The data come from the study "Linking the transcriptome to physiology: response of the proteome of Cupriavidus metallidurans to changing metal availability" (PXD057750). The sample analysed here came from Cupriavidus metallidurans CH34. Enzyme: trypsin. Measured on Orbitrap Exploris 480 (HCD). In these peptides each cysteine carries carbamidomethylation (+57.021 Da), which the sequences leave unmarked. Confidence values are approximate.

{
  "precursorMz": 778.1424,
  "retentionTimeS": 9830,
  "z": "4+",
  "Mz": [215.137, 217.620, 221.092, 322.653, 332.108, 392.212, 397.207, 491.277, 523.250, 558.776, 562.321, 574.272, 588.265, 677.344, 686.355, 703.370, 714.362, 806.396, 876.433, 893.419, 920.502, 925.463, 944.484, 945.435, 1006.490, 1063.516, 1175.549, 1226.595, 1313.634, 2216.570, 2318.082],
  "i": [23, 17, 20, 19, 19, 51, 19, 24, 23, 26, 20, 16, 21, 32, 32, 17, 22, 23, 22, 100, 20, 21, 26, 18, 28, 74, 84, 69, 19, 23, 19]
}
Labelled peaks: 392.212 [y4], 491.277 [y5], 562.321 [y6], 677.344 [y7], 806.396 [y8], 893.419 [y9], 1006.490 [y10], 1063.516 [y11], 1226.595 [y12], 925.463 [b10-H2O], 221.092 [internal-YG], 332.108 [internal-SED]
Ranked matches:
  AVEGTPFAGLAEQMTGPLIYGISEDAVSSAK	0.90
Elemental formula: C137H217N33O47S
Precursor mass error: +2.6 ppm
Intensity explained: 51%
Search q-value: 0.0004
Species: Cupriavidus metallidurans